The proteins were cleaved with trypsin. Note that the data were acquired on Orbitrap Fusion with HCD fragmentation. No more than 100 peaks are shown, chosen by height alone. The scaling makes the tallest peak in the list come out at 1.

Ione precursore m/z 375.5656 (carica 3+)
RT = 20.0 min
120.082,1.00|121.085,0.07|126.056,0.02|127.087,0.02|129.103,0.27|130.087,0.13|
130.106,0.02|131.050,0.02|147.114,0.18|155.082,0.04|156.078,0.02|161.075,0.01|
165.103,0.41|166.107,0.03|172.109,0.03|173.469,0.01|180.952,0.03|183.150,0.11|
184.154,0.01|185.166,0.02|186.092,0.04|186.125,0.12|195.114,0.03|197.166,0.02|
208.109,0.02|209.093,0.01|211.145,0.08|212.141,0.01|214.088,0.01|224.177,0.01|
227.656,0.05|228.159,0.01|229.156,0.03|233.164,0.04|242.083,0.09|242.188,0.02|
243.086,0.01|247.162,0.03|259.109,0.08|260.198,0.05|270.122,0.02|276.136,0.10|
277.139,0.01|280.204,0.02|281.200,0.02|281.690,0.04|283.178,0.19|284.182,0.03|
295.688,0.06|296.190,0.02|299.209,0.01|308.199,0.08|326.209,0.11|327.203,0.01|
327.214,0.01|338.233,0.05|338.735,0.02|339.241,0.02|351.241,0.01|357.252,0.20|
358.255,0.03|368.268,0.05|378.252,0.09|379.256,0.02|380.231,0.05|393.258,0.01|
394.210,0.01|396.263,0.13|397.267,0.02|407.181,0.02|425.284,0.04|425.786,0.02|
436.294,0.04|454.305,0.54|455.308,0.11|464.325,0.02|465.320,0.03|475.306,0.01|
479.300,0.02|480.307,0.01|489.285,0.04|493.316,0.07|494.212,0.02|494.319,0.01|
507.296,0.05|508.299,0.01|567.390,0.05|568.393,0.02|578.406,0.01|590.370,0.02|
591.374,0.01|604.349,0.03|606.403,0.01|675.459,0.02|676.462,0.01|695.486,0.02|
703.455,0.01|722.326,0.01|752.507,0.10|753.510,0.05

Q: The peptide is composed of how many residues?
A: 10 amino acid residues.

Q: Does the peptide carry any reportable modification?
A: The answer is no.

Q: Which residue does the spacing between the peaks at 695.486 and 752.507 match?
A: Gap of 57.021 observed, consistent with residue mass 57.021 for glycine (G).

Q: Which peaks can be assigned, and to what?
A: 147.11 y1 +K, 260.20 y2 +I, 357.25 y3 +P, 454.31 y4 +P, 227.66 y4++, 567.39 y5 +L, 695.49 y6 +K, 752.51 y7 +G, 425.28 y8++ +P, 276.14 b2 +FQ, 129.10 y1-H2O, 130.09 y1-NH3, 242.19 y2-H2O, 339.24 y3-H2O, 436.29 y4-H2O, 259.11 b2-NH3, 127.09 PG-CO internal, 155.08 PG internal, 183.15 LP-CO internal, 186.13 GK internal, 195.11 PP internal, 211.15 LP internal, 283.18 PGK internal, 299.21 GKL internal, 308.20 LPP internal, 396.26 PGKL internal, 493.32 PGKLP internal, 590.37 PGKLPP internal, 120.08 F immonium, 121.09 F immonium isotope, 130.11 y1-H2O isotope, 184.15 LP-CO internal isotope, 228.16 y4++ isotope, 277.14 b2 isotope, 284.18 PGK internal isotope, 358.26 y3 isotope, 397.27 PGKL internal isotope, 425.79 y8++ isotope, 455.31 y4 isotope, 494.32 PGKLP internal isotope, 568.39 y5 isotope, 591.37 PGKLPP internal isotope, 753.51 y7 isotope

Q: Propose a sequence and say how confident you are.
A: FQPGKLPPIK
Reliability: secure

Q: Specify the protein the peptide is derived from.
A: ATP synthase subunit beta (atpD, Q1Q3H0, Kuenenia stuttgartiensis), residues 24 to 33.

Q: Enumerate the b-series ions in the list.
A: b2.